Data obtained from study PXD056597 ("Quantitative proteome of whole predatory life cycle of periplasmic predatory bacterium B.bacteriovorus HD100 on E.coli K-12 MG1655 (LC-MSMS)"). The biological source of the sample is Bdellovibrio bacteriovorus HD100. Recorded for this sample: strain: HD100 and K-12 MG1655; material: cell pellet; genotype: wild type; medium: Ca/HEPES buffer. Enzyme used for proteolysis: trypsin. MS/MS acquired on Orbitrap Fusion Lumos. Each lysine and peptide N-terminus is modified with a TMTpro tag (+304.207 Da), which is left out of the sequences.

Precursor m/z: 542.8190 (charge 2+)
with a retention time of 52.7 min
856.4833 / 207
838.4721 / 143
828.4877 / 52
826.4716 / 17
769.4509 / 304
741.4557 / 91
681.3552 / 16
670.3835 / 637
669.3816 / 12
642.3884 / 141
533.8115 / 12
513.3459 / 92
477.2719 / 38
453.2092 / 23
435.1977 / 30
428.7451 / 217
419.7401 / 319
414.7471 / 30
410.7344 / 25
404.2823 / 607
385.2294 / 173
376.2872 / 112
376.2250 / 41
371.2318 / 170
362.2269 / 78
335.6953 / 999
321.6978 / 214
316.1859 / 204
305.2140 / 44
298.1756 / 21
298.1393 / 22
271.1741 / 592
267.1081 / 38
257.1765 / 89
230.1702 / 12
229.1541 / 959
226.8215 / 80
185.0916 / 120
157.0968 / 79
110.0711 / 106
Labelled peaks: y2 +PL = 229.1541, y3 +S = 316.1859, y6 +HEV = 681.3552, b1 +V = 404.2823, b3 +HE = 670.3835, b4 +V = 769.4509, b4^2+ = 385.2294, b5 +S = 856.4833, b5^2+ = 428.7451, b6^2+ +P = 477.2719, y3-H2O = 298.1756, b4-H2O^2+ = 376.2250, b5-H2O = 838.4721, b5-H2O^2+ = 419.7401, a1 = 376.2872, a2 = 513.3459, a3 = 642.3884, a4 = 741.4557, a5 = 828.4877, precursor-H2O^2+ = 533.8115, SP-CO internal = 157.0968, SP internal = 185.0916, HE internal = 267.1081, HEVS internal = 453.2092, H immonium = 110.0711, tag ion = 305.2140
Best match: VHEVSPL, 95%
Precursor error: -1.3 ppm; Bond coverage: 5 of 6; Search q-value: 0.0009; Organism: Bdellovibrio bacteriovorus; Residues the ladder does not order: H2-E3